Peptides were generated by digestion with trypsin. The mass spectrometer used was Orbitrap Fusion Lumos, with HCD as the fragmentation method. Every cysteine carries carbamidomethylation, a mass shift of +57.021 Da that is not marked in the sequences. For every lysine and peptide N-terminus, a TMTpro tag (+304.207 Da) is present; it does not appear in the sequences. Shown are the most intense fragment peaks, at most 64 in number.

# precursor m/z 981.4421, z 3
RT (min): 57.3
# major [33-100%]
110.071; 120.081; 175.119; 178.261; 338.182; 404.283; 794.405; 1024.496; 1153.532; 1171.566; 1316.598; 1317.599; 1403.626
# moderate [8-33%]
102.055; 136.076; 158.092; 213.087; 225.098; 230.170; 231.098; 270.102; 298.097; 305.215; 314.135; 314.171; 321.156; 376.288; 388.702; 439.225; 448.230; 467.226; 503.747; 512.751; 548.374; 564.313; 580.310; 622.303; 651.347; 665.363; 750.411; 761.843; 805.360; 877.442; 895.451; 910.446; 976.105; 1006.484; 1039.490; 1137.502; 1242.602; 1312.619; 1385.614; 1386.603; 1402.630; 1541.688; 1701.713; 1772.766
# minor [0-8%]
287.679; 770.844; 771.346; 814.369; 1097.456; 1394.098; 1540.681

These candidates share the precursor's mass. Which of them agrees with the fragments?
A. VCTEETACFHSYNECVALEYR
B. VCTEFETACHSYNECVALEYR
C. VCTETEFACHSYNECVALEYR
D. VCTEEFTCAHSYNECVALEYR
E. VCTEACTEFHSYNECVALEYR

C

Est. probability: 99%
Assignments: 175.119 = y1, 338.182 = y2, 467.226 = y3, 580.310 = y4, 651.347 = y5, 750.411 = y6, 910.446 = y7, 1039.490 = y8, 1153.532 = y9, 1316.598 = y10, 1403.626 = y11, 1540.681 = y12, 770.844 = y12(2+), 404.283 = b1, 564.313 = b2, 665.363 = b3, 794.405 = b4, 895.451 = b5, 1024.496 = b6, 1171.566 = b7, 1242.602 = b8, 1402.630 = b9, 158.092 = y1-NH3, 321.156 = y2-NH3, 1385.614 = y11-H2O, 1386.603 = y11-NH3, 761.843 = y12-H2O(2+), 877.442 = b5-H2O, 1006.484 = b6-H2O, 376.288 = a1, 213.087 = int TE-H2O, 225.098 = int HS, 231.098 = int TE, 270.102 = int CH-CO, 298.097 = int CH, 314.171 = int ALE, 102.055 = imm E, 110.071 = imm H, 120.081 = imm F, 136.076 = imm Y, 305.215 = cleaved tag, 771.346 = y12(2+) isotope, 1317.599 = y10 isotope